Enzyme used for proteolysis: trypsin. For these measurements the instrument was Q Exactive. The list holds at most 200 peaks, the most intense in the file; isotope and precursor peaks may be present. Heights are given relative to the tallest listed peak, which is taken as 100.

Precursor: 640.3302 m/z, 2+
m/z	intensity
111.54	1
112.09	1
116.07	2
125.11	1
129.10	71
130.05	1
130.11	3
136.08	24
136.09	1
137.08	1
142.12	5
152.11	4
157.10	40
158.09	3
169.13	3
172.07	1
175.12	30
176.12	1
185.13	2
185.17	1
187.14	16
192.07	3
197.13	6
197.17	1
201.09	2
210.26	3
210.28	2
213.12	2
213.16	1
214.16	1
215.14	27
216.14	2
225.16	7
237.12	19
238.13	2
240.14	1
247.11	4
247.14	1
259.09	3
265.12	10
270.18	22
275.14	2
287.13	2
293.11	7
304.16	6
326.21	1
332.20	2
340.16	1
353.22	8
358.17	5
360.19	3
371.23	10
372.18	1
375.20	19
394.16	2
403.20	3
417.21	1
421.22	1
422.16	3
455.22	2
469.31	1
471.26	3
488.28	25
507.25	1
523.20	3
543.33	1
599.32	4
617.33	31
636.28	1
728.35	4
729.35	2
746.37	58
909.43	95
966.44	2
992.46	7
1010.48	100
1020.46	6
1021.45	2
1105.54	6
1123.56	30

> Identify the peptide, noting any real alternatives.
GVLTYEEIAER (confidence 99%)

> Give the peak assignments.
[(112.09, "imm R-NH3"), (129.10, "a(2)"), (130.11, "a(2) iso1"), (136.08, "imm Y"), (137.08, "imm Y iso1"), (157.10, "b(2)"), (158.09, "y(1)-NH3"), (175.12, "y(1)"), (176.12, "y(1) iso1"), (185.13, "int IA"), (185.17, "int VL-CO"), (187.14, "int LT-CO"), (197.13, "int LT-H2O"), (201.09, "int AE"), (213.16, "int VL"), (215.14, "int LT"), (216.14, "int LT iso1"), (237.12, "int TY-CO"), (238.13, "int TY-CO iso1"), (247.11, "int TY-H2O"), (259.09, "int EE"), (265.12, "int TY"), (270.18, "b(3)"), (287.13, "y(2)-NH3"), (293.11, "int YE"), (304.16, "y(2)"), (353.22, "b(4)-H2O"), (358.17, "y(3)-NH3"), (371.23, "b(4)"), (375.20, "y(3)"), (394.16, "int TYE"), (422.16, "int YEE"), (455.22, "y(7)^2+"), (471.26, "y(4)-NH3"), (488.28, "y(4)"), (507.25, "int LTYE"), (523.20, "int TYEE"), (599.32, "y(5)-H2O"), (617.33, "y(5)"), (728.35, "y(6)-H2O"), (729.35, "y(6)-NH3"), (746.37, "y(6)"), (909.43, "y(7)"), (992.46, "y(8)-H2O"), (1010.48, "y(8)"), (1105.54, "b(10)"), (1123.56, "y(9)")]

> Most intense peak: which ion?
m/z: 1010.48 | Ion: y(8) | Description: the last 8 residues (TYEEIAER), charge 1+

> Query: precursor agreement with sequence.
+0.2 ppm, based on a calculated m/z of 640.3301.

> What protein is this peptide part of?
RNA polymerase sigma factor SigA (sigA, P06224), residues 28 to 38.

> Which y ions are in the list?
y1, y2, y3, y4, y5, y6, y7, y8 and y9.